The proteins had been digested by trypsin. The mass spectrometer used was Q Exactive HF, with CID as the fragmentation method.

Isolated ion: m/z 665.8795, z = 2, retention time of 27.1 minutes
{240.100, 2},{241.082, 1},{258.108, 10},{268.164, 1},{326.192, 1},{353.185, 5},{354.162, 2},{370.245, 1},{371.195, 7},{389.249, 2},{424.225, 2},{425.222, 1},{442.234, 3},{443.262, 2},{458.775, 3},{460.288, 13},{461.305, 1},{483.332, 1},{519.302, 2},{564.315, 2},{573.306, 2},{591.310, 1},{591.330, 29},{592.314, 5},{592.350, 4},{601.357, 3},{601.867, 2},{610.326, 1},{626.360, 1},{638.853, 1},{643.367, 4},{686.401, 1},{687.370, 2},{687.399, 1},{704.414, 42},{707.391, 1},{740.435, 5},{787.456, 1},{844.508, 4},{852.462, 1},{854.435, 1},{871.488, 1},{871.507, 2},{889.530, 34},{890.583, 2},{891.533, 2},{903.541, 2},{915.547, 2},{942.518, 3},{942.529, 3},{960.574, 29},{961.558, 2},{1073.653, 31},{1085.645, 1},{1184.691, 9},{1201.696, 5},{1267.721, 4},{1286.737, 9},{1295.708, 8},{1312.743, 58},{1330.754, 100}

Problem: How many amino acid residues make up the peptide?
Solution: Peptide length = 11 residues.

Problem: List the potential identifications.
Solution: EQLAK[+57.0215]LMATLR
ID confidence: 0.90

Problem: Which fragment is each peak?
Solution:
  240.100 b2-H2O
  241.082 b2-NH3
  258.108 b2
  353.185 b3-H2O
  354.162 b3-NH3
  370.245 int. LAK[+57.0215]
  371.195 b3
  389.249 y3
  424.225 b4-H2O
  442.234 b4
  443.262 y4-NH3
  460.288 y4
  483.332 int. LAK[+57.0215]L
  591.330 y5
  592.350 y10-H2O++
  601.357 y10++
  610.326 b5-NH3
  686.401 y6-H2O
  687.399 y6-NH3
  704.414 y6
  740.435 b6
  854.435 b7-NH3
  871.507 y7-H2O
  889.530 y7
  942.518 b8
  960.574 y8
  1073.653 y9
  1184.691 y10-NH3
  1201.696 y10
  1330.754 prec

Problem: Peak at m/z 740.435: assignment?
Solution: m/z 740.435 is due to b6, that is, the first 6 residues (EQLAKL), charge 1+.

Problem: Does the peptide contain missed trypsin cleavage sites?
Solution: Missed sites: 0.